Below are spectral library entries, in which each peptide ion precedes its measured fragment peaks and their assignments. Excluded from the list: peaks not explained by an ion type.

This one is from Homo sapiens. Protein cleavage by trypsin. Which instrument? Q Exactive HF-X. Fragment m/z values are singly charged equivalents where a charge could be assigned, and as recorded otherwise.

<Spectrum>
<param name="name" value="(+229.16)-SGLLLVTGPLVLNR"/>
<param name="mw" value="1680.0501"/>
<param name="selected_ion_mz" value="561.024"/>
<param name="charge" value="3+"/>
<mz>155.08 158.09 175.12 183.11 183.15 201.12 211.14 230.17 256.13 268.17 272.14 289.16 310.21 369.21 374.22 385.22 402.25 459.31 487.31 501.31 572.40 600.39 614.40 685.48 711.45 713.48 768.47 812.54 869.52 968.59</mz>
<i>6 2 14 4 9 2 7 21 3 5 4 4 4 3 7 3 13 11 50 23 10 100 15 5 36 60 28 8 14 3</i>
<label>"internal-GP" "y1-NH3" "y1" "internal-VT-H2O" "internal-PL-CO" "internal-VT" "internal-PL" "intact tag" "internal-TGP" "internal-GPL" "y2-NH3" "y2" "internal-PLV" "internal-TGPL" "b2" "y3-NH3" "y3" "a3" "b3" "y4" "a4" "b4" "y5" "a5" "y6" "b5" "y7" "b6" "y8" "y9"</label>
</Spectrum>
Confidence: 99%

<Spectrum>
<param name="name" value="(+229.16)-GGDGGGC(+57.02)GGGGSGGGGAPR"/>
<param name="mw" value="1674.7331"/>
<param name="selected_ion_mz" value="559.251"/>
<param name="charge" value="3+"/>
<mz>133.04 158.09 175.12 230.17 255.15 272.17 457.25 459.24 514.27 516.26 571.30 573.28 630.31 658.33 762.34 772.37 790.34 829.39</mz>
<i>87 19 100 20 45 17 25 49 35 57 71 81 80 26 22 21 16 19</i>
<label>"immonium C(cam)" "y1-NH3" "y1" "intact tag" "y2-NH3" "y2" "y5" "b3" "y6" "b4" "y7" "b5" "b6" "y8" "a7" "y10" "b7" "y11"</label>
</Spectrum>
Confidence: 99%

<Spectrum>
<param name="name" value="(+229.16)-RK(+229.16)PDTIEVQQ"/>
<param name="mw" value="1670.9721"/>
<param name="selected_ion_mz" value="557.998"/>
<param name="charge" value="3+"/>
<mz>101.07 102.05 147.08 213.09 230.17 257.12 258.11 519.83 585.37 715.53 743.53 938.58 955.61 1039.63 1056.66 1141.74 1152.71 1169.74 1270.79 1281.76 1298.78 1369.86 1397.85 1497.91 1525.91</mz>
<i>7 2 12 1 9 6 7 1 5 1 2 6 37 4 10 15 3 3 35 8 100 10 13 2 8</i>
<label>"immonium Q" "immonium E" "y1" "internal-PD" "intact tag" "y2-H2O" "y2-NH3" "b5-H2O++" "b6++" "a2" "b2" "b4-NH3" "b4" "b5-NH3" "b5" "a6" "b6-NH3" "b6" "a7" "b7-NH3" "b7" "a8" "b8" "a9" "b9"</label>
</Spectrum>
Confidence: 99%

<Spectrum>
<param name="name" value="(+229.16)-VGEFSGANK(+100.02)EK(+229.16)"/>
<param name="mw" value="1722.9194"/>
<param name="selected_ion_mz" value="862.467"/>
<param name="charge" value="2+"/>
<mz>230.17 301.24 329.24 376.28 386.26 487.31 505.32 515.30 634.38 662.37 733.43 749.40 806.43 847.47 849.47 853.47 877.46 975.53 991.50 1062.56 1348.66 1395.70 1723.93</mz>
<i>37 8 12 14 2 5 4 11 2 5 2 3 3 3 1 3 3 4 5 3 3 8 100</i>
<label>"intact tag" "a1" "b1" "y1" "b2" "a3" "y2" "b3" "a4" "b4" "y3" "b5" "b6" "y4" "a7" "precursor-H2O++" "b7" "y6" "b8" "y7" "b10" "y10" "precursor"</label>
</Spectrum>
Confidence: 90%